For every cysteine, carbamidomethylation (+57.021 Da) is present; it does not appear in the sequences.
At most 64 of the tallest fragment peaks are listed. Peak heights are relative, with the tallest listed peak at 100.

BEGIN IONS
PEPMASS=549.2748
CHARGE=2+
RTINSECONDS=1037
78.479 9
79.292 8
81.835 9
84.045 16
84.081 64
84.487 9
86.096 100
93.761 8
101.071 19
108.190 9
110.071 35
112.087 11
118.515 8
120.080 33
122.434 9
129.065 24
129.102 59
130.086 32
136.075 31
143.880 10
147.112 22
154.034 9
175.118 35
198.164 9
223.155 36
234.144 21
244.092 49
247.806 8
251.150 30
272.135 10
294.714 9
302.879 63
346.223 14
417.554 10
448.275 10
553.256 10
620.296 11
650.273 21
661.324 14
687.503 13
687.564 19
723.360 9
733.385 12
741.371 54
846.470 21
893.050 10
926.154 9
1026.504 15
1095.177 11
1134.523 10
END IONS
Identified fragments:
- y1, 147.112
- y2, 234.144
- y4, 448.275
- y7, 741.371
- y10, 1026.504
- b2, 129.065
- b3, 244.092
- b7, 650.273
- y1-H2O, 129.102
- y1-NH3, 130.086
- y7-H2O, 723.360
- a2, 101.071
- immonium K-NH3, 84.081
- immonium L/I, 86.096
ID: AGDLGVDLTSK, carrying a sodium ion in place of a proton (+21.982 Da) at an undetermined site
Assignment confidence: 90%
Precursor neutral mass: 1096.535 Da

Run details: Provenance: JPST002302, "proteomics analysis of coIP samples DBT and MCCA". Taxonomy: Mus musculus. The digestion used trypsin. Instrument = Q Exactive; fragmentation = HCD.